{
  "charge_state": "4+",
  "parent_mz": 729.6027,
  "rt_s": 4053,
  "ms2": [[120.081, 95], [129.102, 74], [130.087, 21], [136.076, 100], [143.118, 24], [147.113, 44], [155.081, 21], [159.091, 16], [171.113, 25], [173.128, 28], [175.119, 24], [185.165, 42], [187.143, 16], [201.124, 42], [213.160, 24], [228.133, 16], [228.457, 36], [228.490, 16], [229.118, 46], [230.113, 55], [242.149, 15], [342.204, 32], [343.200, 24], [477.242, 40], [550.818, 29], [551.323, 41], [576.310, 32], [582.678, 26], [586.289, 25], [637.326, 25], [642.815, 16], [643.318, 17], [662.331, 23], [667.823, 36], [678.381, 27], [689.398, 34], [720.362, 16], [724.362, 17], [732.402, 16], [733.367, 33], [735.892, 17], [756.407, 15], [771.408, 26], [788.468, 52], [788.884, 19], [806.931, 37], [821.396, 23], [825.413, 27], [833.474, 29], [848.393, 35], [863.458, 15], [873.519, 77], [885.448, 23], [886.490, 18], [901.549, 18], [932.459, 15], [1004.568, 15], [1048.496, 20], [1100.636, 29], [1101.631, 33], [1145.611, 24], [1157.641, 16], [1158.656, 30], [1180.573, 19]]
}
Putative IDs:
  TIDHVKGDSFAYIQYESLDAAQAACAK (probable)
Modifications: none
Molecular formula: C128H195N33O43S
Calculated monoisotopic mass: 2914.3807 Da
Intensity explained: 32%
Bonds covered: 9 of 26
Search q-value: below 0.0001
Source protein: Putative RNA-binding protein 15B (RBM15B, Q8NDT2)
Residues: 446-472
Organism: Homo sapiens
Peak labels: immonium F at 120.081, y1-H2O at 129.102, y1-NH3 at 130.087, immonium Y at 136.076, y1 at 147.113, a2 at 187.143, y2-NH3 at 201.124, b9++ at 477.242, b11++ at 586.289, y7 at 662.331, b12++ at 667.823, b13++ at 724.362, y8 at 733.367, y9 at 848.393, y11 at 1048.496

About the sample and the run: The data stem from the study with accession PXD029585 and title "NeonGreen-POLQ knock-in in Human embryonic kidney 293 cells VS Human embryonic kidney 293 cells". Sample from Homo sapiens. Recorded for this sample: strain: HEK-293T; material: nuclear extract; extract: mNeonGreen-Trap immunoprecipitation. Digestion of the proteins employed trypsin. Fragment spectra were generated by HCD and measured on Orbitrap Exploris 480.